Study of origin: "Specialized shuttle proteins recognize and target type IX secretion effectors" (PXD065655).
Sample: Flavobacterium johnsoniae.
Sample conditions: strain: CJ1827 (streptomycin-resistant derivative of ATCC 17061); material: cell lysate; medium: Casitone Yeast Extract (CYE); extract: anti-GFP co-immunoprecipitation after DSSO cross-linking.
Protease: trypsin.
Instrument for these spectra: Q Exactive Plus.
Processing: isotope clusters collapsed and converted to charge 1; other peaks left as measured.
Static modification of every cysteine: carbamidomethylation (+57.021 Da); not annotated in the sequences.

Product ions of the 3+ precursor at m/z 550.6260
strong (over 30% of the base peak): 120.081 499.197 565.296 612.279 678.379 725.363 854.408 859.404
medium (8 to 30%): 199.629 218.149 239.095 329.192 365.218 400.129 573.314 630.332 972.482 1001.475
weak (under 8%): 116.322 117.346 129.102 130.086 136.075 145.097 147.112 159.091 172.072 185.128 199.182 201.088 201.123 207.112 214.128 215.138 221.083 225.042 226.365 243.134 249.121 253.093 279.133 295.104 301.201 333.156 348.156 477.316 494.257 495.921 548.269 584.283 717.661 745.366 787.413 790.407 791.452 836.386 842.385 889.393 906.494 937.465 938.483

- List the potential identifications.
  RATPFGNDLLAEFAK 0.99

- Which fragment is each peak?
  120.08 is imm. F; 129.10 is y1-H2O; 130.09 is y1-NH3; 147.11 is y1; 172.07 is internal GN; 185.13 is internal LA; 201.09 is internal AE; 201.12 is y2-NH3; 218.15 is y2; 301.20 is a3; 329.19 is b3; 348.16 is internal AEF; 365.22 is y3; 494.26 is y4; 548.27 is y5-NH3; 565.30 is y5; 573.31 is b5; 630.33 is b6; 678.38 is y6; 842.39 is b8-NH3; 859.40 is b8; 906.49 is y8; 972.48 is b9

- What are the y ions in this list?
  y1, y2, y3, y4, y5, y6 and y8.

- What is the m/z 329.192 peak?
  The annotation at m/z 329.192 is b3, which stands for the first 3 residues (RAT), charge 1+.